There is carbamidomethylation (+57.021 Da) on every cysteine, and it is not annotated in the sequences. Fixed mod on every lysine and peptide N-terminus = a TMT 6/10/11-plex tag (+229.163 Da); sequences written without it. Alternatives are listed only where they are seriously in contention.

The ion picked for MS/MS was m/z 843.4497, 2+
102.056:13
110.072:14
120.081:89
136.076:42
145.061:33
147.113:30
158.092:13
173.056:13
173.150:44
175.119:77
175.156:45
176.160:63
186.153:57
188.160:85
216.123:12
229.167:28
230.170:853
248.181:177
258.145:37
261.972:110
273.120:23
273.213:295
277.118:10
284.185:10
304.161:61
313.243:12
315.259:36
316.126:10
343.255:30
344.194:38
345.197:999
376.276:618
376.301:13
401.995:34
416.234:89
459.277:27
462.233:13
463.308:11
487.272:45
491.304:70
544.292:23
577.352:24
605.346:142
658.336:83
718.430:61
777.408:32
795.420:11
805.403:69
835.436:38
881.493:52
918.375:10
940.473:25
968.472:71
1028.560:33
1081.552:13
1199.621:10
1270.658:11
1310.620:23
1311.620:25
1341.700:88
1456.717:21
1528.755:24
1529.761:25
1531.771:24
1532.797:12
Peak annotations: {"y1 +K": 376.276, "y2 +D": 491.304, "y3 +N": 605.346, "y4 +I": 718.430, "y5 +Y": 881.493, "y6 +F": 1028.560, "y8 +GN": 1199.621, "y9 +A": 1270.658, "y10 +A": 1341.700, "b1 +N[Deamidated]": 345.197, "b2 +A": 416.234, "b3 +A": 487.272, "b4 +G": 544.292, "b5 +N": 658.336, "b6 +F": 805.403, "b7 +Y": 968.472, "b8 +I": 1081.552, "b10 +ND": 1310.620, "a3": 459.277, "a6": 777.408, "a7": 940.473, "immonium F": 120.081, "immonium Y": 136.076, "tag ion": 230.170, "b10 13C": 1311.620}
Match: N[Deamidated]AAGNFYINDK
P(correct): 0.99
Other possibilities: -
Chemical formula: C70[13C]8H118N16[15N]2O23
Calculated mass: 1684.8826 Da
Precursor mass error: +1.3 ppm
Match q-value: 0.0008
Protein's organism: Mus musculus

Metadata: The sample originates from Mus musculus. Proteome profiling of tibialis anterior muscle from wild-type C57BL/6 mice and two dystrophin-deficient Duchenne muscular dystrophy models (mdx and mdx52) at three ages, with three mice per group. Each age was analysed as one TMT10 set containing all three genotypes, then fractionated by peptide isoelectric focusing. Experimental condition: strain: C57BL/6 background; material: tibialis anterior muscle; health: mixed: healthy and Duchenne muscular dystrophy models; time: 80 weeks of age; multiplexed genotypes: wild type, mdx, mdx52 (3 mice each); fraction: IEF fraction 16. The proteins underwent trypsin digestion. Measured on Q Exactive (HCD).